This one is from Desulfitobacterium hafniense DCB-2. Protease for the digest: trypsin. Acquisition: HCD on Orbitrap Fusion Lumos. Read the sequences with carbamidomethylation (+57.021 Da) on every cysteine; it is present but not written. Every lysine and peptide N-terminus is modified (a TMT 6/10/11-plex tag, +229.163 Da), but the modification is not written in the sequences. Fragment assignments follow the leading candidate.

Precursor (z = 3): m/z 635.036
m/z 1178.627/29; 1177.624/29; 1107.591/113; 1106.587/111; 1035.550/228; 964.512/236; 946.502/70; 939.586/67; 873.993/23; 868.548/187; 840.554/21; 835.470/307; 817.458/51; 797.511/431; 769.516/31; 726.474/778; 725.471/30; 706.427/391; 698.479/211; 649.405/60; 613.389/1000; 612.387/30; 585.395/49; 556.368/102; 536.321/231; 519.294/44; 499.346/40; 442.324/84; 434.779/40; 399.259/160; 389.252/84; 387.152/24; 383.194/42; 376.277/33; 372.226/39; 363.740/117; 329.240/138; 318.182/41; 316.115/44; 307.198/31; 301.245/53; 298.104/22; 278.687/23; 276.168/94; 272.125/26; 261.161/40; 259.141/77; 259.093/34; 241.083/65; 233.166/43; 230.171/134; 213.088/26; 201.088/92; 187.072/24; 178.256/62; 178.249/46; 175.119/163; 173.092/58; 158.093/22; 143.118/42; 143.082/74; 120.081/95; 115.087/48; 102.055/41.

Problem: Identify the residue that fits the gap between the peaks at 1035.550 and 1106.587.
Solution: For a gap of 71.037, the match is alanine (A), with residue mass 71.037.

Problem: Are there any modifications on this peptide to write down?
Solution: The answer is no.

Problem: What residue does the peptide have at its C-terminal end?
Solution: Arginine [R].

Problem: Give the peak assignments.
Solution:
y1 175.119
y2 276.168
y3 389.252
y4 536.321
y5 649.405
y6 706.427
y7 835.470
y8 964.512
y9 1035.550
y10 1106.587
y11 1177.624
b1 329.240
b2 442.324
b3 499.346
b4 556.368
b5 613.389
b6 726.474
b7 797.511
b8 868.548
b9 939.586
y1-NH3 158.093
y2-NH3 259.141
y3-NH3 372.226
y4-NH3 519.294
y7-H2O 817.458
y8-H2O 946.502
a1 301.245
a5 585.395
a6 698.479
a7 769.516
a8 840.554
int(AA-CO) 115.087
int(AA) 143.082
int(AE-CO) 173.092
int(EG) 187.072
int(AE) 201.088
int(IF-CO) 233.166
int(EE-H2O) 241.083
int(EE) 259.093
int(IF) 261.161
int(AAE) 272.125
int(EEG-H2O) 298.104
int(EEG) 316.115
int(GIF) 318.182
int(AEEG) 387.152
imm. E 102.055
imm. F 120.081
tag ion 230.171
y10 M+1 1107.591
y11 M+1 1178.627

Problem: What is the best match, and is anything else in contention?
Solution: VIGGGLAAAEEGIFLTR 99%

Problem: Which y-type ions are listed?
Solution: y1, y2, y3, y4, y5, y6, y7, y8, y9, y10 and y11.

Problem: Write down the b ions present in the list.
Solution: b1, b2, b3, b4, b5, b6, b7, b8 and b9.

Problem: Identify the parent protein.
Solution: Alkyl hydroperoxide reductase F subunit (Dhaf_0477, B8FTZ5), residues 148 to 164.

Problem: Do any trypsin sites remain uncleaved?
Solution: No.